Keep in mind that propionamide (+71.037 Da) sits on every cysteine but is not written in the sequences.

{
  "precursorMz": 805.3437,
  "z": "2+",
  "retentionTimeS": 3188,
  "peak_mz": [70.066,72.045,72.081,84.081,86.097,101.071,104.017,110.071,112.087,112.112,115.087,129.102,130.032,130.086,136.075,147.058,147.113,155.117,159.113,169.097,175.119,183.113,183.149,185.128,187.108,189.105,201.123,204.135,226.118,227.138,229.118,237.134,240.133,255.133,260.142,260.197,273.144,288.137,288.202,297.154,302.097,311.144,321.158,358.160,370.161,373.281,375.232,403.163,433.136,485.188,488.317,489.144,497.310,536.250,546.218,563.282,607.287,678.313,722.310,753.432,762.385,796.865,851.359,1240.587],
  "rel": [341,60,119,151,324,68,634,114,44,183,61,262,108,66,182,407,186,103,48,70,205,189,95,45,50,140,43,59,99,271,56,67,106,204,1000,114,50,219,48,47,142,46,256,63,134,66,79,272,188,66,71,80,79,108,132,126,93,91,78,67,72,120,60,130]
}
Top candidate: CLDENLEDASQCK (prob. 99%)
PTMs: only the fixed ones
Elemental formula: C63H104N18O27S2
Bond coverage: 8 of 12
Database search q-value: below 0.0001
From protein: Cytochrome c oxidase assembly factor 6 homolog (COA6, Q5JTJ3)
Fragment assignments:
m/z 260.142: a2
m/z 147.058: a1
m/z 86.097: L/I immonium
m/z 403.163: b3
m/z 129.102: y1-H2O
m/z 321.158: y2
m/z 288.137: b2
m/z 147.113: y1
m/z 84.081: K-NH3 immonium
m/z 536.250: y4
m/z 607.287: y5
m/z 722.310: y6
m/z 101.071: Q immonium
m/z 130.086: y1-NH3
m/z 358.160: internal LDE
m/z 851.359: y7

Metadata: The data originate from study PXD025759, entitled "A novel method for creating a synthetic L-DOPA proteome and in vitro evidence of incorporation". Organism: Homo sapiens. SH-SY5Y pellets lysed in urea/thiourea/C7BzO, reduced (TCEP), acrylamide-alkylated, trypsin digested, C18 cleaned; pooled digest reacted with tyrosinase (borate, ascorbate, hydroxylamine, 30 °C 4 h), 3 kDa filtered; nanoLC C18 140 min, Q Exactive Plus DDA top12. Sample details: strain: SH-SY5Y; material: cell lysate tryptic digest (pooled, untreated cells); treatment: none (unconverted control digest); dose: none. The sample was digested using trypsin.